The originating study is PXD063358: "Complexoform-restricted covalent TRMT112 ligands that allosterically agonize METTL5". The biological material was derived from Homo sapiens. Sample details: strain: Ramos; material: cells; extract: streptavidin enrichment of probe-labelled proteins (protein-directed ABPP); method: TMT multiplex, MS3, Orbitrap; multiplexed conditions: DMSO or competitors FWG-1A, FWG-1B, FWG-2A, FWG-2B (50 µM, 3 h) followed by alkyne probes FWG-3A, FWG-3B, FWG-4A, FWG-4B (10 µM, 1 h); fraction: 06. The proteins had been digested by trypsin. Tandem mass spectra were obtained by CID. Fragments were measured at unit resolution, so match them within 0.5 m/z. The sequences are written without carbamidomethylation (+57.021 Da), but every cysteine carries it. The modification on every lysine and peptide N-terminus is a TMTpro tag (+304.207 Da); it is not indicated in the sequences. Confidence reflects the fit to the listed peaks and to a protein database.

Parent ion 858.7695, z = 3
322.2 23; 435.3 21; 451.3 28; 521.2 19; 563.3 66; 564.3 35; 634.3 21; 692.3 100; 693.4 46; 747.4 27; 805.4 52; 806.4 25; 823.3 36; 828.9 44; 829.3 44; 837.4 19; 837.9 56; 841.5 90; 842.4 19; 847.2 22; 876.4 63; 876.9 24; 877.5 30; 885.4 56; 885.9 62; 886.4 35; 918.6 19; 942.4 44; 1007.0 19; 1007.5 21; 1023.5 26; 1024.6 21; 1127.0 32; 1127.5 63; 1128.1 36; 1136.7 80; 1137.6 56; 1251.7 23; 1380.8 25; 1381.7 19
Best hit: IESLEFLDEM[Oxidation]ELLEQLM[Oxidation]R
Probability correct: 99%
Modified residues: oxidation on M10 and oxidation on M17 | Monoisotopic mass: 2573.2929 Da | Share of listed intensity explained: 61% | Backbone bonds with an ion: 12 of 17 | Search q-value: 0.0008 | Order not fixed by the main ion series: I1-S3, E5-F6, M10-E11, M17-R18
Identified fragments:
322.2	y2
435.3	y3
563.3	y4
692.3	y5
805.4	y6
918.6	y7
634.3	b3
747.4	b4
1023.5	b6
1136.7	b7
1251.7	b8
1380.8	b9
828.9	b11^2+
885.9	b12^2+
942.4	b13^2+
1007.0	b14^2+
1127.5	b16^2+
876.4	b5 or b12-18^2+
693.4	y5 M+1
806.4	y6 M+1
1024.6	b6 M+1
1137.6	b7 M+1
1381.7	b9 M+1